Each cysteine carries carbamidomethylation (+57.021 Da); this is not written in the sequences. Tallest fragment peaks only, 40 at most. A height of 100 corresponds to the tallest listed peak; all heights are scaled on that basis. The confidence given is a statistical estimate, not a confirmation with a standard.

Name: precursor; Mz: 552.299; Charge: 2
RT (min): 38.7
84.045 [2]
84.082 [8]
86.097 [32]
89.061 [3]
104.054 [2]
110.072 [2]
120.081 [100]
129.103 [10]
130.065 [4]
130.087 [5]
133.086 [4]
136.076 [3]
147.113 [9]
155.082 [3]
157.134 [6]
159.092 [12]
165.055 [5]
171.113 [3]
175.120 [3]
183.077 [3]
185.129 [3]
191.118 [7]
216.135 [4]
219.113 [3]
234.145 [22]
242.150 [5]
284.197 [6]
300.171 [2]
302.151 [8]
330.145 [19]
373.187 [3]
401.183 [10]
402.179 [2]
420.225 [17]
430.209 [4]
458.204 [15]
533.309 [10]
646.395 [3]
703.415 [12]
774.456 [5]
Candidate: [Gln->pyro-Glu]-QAFAGLLWSK
Confidence: 99%
Alternative assignments: none
Mods: cyclisation to pyroglutamate on the N-terminus
Calculated mass: 1102.5811 Da
Share of listed intensity explained: 90%
Source protein: Mannosylglycerate hydrolase MGH1-like glycoside hydrolase domain-containing protein (NITMOv2_0996, A0A0K2G902)
Position in protein: 378-387
Taxon: Nitrospira moscoviensis
Neutral mass: 1102.583 Da
Order not fixed by the main ion series: Q1-A2
Peak identities: imm(F) 120.08 | imm(L/I) 86.10 | y2 234.15 | b3 330.15 | y3 420.23 | b5 458.20 | y6 703.42 | imm(W) 159.09 | y1-18 129.10 | b4 401.18 | y4 533.31 | y1 147.11 | a3 302.15 | imm(K-17) 84.08 | internal-AF-28 191.12 | internal-GLL 284.20 | y7 774.46 | y1-17 130.09 | internal-AGL 242.15 | a5 430.21 | y2-18 216.14 | b2 183.08 | internal-AF 219.11 | a2 155.08 | internal-GL 171.11 | y5 646.40 | a4 373.19 | internal-LW 300.17 | a1 84.05

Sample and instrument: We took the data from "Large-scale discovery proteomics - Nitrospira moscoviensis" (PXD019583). The sample is from Nitrospira moscoviensis. Recorded for this sample: strain: M-1; genome: NZ_CP011801.1; material: cells; medium: NOB mineral salts medium with nitrite; setting: membrane bioreactor, steady state; extract: membrane protein fraction (DDM solubilised). The proteins were cleaved with trypsin. The instrument in this experiment was Q Exactive.